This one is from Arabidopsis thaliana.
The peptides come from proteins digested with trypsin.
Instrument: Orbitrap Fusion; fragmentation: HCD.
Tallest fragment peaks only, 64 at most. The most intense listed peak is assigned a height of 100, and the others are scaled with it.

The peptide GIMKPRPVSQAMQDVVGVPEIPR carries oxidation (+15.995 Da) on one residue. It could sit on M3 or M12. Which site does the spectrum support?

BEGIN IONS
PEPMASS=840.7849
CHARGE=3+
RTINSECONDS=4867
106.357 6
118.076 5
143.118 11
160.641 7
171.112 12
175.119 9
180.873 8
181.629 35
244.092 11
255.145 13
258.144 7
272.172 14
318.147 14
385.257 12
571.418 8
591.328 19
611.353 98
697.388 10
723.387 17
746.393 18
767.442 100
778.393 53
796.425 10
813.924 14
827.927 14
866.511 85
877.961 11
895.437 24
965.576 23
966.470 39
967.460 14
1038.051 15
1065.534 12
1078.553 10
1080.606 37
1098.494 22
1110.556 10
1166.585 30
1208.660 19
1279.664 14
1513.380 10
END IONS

The modification is placed on M3, which gives GIM[Oxidation]KPRPVSQAMQDVVGVPEIPR. Supporting ion data: b3 at 318.147, b11++ at 591.328 and y19++ at 1038.051. Fit: M3, not M12.

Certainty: near certain
Interpreted peaks: 767.442 y7; 611.353 y5; 866.511 y8; 778.393 b14++; 1080.606 y10; 965.576 y9; 1208.660 y11; 591.328 b11++; 1038.051 y19++; 318.147 b3; 272.172 y2; 827.927 b15++; 255.145 y2-NH3; 385.257 y3; 171.112 b2; 244.092 internal-QD; 143.118 a2; 175.119 y1